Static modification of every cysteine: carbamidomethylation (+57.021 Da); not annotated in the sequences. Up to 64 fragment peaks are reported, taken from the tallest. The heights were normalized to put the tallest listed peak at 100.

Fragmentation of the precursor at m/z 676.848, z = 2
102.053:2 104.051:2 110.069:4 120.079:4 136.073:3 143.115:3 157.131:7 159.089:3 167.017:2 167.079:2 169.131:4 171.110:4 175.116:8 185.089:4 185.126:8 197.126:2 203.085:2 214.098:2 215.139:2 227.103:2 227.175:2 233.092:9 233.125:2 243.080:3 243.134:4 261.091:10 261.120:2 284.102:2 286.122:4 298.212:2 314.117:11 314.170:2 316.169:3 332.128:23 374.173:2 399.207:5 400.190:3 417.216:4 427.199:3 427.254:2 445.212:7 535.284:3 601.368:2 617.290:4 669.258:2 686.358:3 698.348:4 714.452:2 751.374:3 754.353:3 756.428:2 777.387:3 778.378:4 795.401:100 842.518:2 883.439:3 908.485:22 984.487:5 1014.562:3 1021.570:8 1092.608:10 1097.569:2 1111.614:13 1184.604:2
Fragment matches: y(5) (535.28), y(6) (698.35), y(7) (795.40), y(8) (908.49), y(9) (1021.57), y(10) (1092.61), b(2) (261.09), b(3) (332.13), b(4) (445.21), y(7)-H2O (777.39), y(7)-NH3 (778.38), b(2)-H2O (243.08), b(3)-H2O (314.12), b(4)-H2O (427.20), a(1) (102.05), a(2) (233.09), a(4) (417.22), internal MA (203.09), internal LL (227.18), internal ALL (298.21), internal MAL (316.17), Imm-M (104.05)
Proposed sequence: EMALLPYTSTAR [99%]
Molecular formula: C59H97N15O19S | Monoisotopic mass: 1351.6806 Da | Protein: Small ribosomal subunit protein bS18 (rpsR2, A0ABY3Z251) | Protein positions: 67-78 | Measured neutral mass: 1351.681 Da

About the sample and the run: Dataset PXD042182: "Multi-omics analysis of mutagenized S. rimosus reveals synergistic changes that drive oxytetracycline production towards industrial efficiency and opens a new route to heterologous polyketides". The sample material stems from Streptomyces rimosus subsp. rimosus. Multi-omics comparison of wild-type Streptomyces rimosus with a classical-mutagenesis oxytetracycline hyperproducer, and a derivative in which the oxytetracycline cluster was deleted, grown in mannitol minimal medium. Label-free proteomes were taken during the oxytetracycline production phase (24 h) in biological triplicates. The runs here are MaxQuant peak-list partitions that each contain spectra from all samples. The sample: material: cells. Proteolysis was carried out with trypsin. The measurements were made on Q Exactive HF. Multiply charged fragments may be listed at their singly charged m/z, since the data were charge-deconvoluted.